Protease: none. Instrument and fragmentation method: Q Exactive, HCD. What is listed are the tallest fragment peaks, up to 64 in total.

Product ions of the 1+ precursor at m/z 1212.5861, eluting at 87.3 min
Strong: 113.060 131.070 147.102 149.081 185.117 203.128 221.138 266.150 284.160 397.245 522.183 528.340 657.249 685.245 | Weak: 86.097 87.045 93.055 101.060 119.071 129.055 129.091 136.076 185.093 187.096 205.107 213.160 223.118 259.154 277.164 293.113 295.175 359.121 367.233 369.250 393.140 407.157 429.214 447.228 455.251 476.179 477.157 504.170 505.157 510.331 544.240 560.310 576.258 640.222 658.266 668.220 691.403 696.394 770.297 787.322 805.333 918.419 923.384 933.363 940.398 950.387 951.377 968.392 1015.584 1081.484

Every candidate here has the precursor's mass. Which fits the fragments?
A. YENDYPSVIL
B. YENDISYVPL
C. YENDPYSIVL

Answer: A

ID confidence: very likely, 90%
Explained peaks: immonium L/I (86.097); immonium Y (136.076); b2 (293.113); b3 (407.157); y5-H2O (510.331); b4 (522.183); y5 (528.340); a5 (657.249); b5-NH3 (668.220); b5 (685.245); y6 (691.403); b8-H2O (950.387); b8-NH3 (951.377); b8 (968.392); b9 (1081.484)